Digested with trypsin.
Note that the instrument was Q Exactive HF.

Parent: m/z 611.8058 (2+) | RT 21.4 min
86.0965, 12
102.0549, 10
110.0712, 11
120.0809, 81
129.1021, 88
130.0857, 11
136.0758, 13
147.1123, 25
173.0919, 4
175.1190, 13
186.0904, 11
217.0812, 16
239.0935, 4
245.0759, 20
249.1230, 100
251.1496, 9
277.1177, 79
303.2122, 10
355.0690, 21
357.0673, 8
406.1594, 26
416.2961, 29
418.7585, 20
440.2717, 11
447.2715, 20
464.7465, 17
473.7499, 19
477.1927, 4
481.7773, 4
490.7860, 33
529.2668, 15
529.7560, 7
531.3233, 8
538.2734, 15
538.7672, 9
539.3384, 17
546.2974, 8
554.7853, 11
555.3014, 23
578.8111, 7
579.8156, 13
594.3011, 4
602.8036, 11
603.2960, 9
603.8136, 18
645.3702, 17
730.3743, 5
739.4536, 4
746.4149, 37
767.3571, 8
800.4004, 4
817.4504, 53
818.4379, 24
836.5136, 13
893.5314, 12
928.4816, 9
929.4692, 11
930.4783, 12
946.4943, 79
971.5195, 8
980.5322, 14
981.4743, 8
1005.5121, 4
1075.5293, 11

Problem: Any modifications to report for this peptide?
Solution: No reportable modification.

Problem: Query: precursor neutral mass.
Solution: By the relation M = (m/z − 1.00728) × 2, M is 1221.597 Da.

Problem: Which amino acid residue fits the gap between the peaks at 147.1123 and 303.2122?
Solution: The distance between the peaks is 156.0999, which fits the residue mass of arginine (R), 156.1011.

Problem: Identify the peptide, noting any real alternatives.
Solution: FEEATNDLRK, 0.99

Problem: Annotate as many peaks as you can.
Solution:
- y1, 147.1123
- y2, 303.2122
- y3, 416.2961
- y4, 531.3233
- y5, 645.3702
- y6, 746.4149
- y7, 817.4504
- y8, 946.4943
- y8²⁺, 473.7499
- y9, 1075.5293
- y9²⁺, 538.2734
- b2, 277.1177
- b3, 406.1594
- b4, 477.1927
- y1-H2O, 129.1021
- y1-NH3, 130.0857
- y8-H2O, 928.4816
- y8-NH3, 929.4692
- y8-H2O²⁺, 464.7465
- y9-H2O²⁺, 529.2668
- a2, 249.1230
- precursor-H2O²⁺, 602.8036
- precursor-NH3²⁺, 603.2960
- internal AT, 173.0919
- L/I immonium, 86.0965
- E immonium, 102.0549
- F immonium, 120.0809
- y8-NH3 13C, 930.4783